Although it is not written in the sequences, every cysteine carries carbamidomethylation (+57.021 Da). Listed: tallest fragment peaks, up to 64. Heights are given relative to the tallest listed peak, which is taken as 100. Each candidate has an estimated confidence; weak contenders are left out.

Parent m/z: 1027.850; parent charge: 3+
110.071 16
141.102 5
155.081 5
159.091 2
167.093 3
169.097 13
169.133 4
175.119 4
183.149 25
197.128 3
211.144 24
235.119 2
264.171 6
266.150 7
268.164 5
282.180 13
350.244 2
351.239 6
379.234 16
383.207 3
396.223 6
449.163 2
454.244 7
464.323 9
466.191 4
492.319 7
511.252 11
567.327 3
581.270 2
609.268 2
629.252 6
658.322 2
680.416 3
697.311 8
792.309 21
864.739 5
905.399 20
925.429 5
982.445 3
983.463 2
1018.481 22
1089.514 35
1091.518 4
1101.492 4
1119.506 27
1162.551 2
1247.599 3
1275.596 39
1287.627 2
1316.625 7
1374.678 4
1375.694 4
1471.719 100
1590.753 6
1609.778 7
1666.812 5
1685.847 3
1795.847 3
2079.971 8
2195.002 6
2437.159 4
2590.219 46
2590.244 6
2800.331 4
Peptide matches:
1. LPAPLPGLQDGEVEGHPVWALIYYCMR, probability 99%
Modifications: only the fixed ones
Calculated monoisotopic mass: 3080.5252 Da
Share of listed intensity explained: 81%
Cleavages seen: 16 of 26
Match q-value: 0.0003
Observed mass: 3080.528 Da
Order taken from the database: L1-P2, P6-Q9, G11-H16, C25-M26
Labelled peaks: 175.12 = y1 | 466.19 = y3 | 629.25 = y4 | 792.31 = y5 | 905.40 = y6 | 1018.48 = y7 | 1089.51 = y8 | 1275.60 = y9 | 1374.68 = y10 | 1471.72 = y11 | 2079.97 = y17 | 2195.00 = y18 | 2590.22 = y22 | 2800.33 = y24 | 211.14 = b2 | 282.18 = b3 | 379.23 = b4 | 492.32 = b5 | 449.16 = y3-NH3 | 264.17 = b3-H2O | 183.15 = a2 | 351.24 = a4 | 464.32 = a5 | 141.10 = int. PA-CO | 155.08 = int. PG | 169.10 = int. PA | 169.13 = int. PV-CO | 197.13 = int. PV | 235.12 = int. HP | 266.15 = int. PAP | 268.16 = int. LPG | 383.21 = int. PVW | 396.22 = int. PGLQ | 454.24 = int. PVWA | 511.25 = int. PGLQD | 567.33 = int. PVWAL | 680.42 = int. PVWALI | 110.07 = imm(H) | 159.09 = imm(W)

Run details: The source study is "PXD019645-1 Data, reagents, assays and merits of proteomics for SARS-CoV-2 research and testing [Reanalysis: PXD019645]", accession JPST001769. Digest: trypsin. Tandem mass spectra were obtained on Orbitrap Fusion Lumos.